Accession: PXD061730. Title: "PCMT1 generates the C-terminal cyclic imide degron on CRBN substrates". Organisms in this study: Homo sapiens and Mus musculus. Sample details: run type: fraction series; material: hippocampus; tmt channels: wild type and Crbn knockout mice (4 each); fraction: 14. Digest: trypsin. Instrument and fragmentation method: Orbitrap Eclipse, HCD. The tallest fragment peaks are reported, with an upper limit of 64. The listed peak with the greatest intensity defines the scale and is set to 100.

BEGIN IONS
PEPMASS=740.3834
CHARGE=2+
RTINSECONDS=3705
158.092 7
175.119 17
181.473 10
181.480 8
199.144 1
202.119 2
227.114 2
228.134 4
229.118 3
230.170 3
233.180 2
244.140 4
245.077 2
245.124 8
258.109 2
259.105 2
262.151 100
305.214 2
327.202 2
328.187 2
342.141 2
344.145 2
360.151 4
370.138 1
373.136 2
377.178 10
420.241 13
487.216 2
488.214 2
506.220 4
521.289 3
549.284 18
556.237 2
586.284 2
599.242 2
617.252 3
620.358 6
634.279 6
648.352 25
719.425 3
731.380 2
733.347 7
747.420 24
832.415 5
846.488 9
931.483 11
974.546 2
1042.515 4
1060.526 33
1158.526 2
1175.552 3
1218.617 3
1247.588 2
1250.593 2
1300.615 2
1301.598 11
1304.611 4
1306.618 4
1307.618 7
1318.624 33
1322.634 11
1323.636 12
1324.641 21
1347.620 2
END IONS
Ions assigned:
- 158.092: y1-NH3
- 175.119: y1
- 199.144: internal VV
- 228.134: internal VQ
- 229.118: internal EV
- 244.140: y2-H2O
- 245.077: internal ED
- 245.124: y2-NH3
- 258.109: internal QE
- 262.151: y2
- 305.214: tag ion
- 327.202: internal VVQ
- 328.187: internal EVV
- 360.151: y3-NH3
- 373.136: internal QED
- 377.178: y3
- 420.241: b1
- 488.214: y4-H2O
- 506.220: y4
- 521.289: a2
- 549.284: b2
- 617.252: y5-NH3
- 620.358: a3
- 634.279: y5
- 648.352: b3
- 719.425: a4
- 731.380: prec-H2O++
- 733.347: y6
- 747.420: b4
- 832.415: y7
- 846.488: b5
- 931.483: y8
- 974.546: b6
- 1042.515: y9-H2O
- 1060.526: y9
- 1218.617: b8
Likeliest peptide: [TMTpro]-DEVVVQEDSR (99%)
PTMs: a TMTpro tag on the N-terminus
Molecular formula: C55[13C]7H103N15[15N]2O24
Mass error: -1.0 ppm
Intensity explained: 69%
Bond coverage: 9 of 9
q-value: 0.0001
Neutral mass: 1478.752 Da
Order taken from the database: none